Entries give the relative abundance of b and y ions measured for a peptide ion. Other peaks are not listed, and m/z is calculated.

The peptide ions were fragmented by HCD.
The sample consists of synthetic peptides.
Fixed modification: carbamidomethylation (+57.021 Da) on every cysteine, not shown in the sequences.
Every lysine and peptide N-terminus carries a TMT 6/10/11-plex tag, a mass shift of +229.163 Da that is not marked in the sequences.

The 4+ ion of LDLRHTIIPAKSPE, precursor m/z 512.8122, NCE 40
1191.741 20 <b8>, 1078.657 20 <b7>, 857.493 120 <y6>
760.440 50 <y5>, 727.466 40 <b4>, 689.403 140 <y4>
680.419 50 <b10²⁺>, 644.901 20 <b9²⁺>, 602.045 240 <b12³⁺>
596.374 460 <b8²⁺>, 573.034 420 <b11³⁺>, 571.365 30 <b3>
539.832 519 <b7²⁺>, 483.290 280 <b6²⁺>, 458.281 619 <b2>
432.766 90 <b5²⁺>, 429.250 110 <y6²⁺>, 364.237 90 <b4²⁺>
343.254 40 <b1>, 332.145 150 <y3>, 322.529 20 <b6³⁺>
288.847 10 <b5³⁺>, 245.113 999 <y2>, 148.060 50 <y1>

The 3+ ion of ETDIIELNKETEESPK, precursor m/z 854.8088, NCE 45
1157.625 40 <b8>, 1048.536 30 <y7>, 1043.582 70 <b7>
930.498 210 <b6>, 919.493 40 <y6>, 822.466 10 <b10²⁺>
818.446 40 <y5>, 801.456 180 <b5>, 757.945 10 <b9²⁺>
703.401 10 <y8²⁺>, 688.371 300 <b4>, 575.287 999 <b3>
560.361 110 <y3>, 473.328 360 <y2>, 460.260 80 <b2>
376.276 200 <y1>, 359.213 220 <b1>

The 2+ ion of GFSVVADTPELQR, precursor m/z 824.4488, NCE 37
1473.779 50 <b12>, 1361.706 40 <y12>, 1345.720 20 <b11>
1232.636 90 <b10>, 1214.638 110 <y11>, 1127.605 70 <y10>
1028.537 130 <y9>, 1006.541 200 <b8>, 929.469 130 <y8>
905.493 689 <b7>, 858.432 70 <y7>, 790.466 180 <b6>
743.405 999 <y6>, 719.429 380 <b5>, 681.357 10 <y12²⁺>
642.357 200 <y5>, 620.361 519 <b4>, 607.822 10 <y11²⁺>
545.304 20 <y4>, 521.292 440 <b3>, 434.260 220 <b2>
416.262 270 <y3>, 303.178 60 <y2>, 287.192 250 <b1>
175.119 390 <y1>

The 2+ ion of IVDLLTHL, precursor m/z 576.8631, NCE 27
884.565 480 <b6>, 810.472 10 <y7>, 783.518 200 <b5>
670.434 90 <b4>, 596.377 140 <y5>, 557.350 240 <b3>
511.316 879 <b7²⁺>, 483.293 20 <y4>, 442.323 20 <b2>
370.208 250 <y3>, 343.254 50 <b1>, 269.161 999 <y2>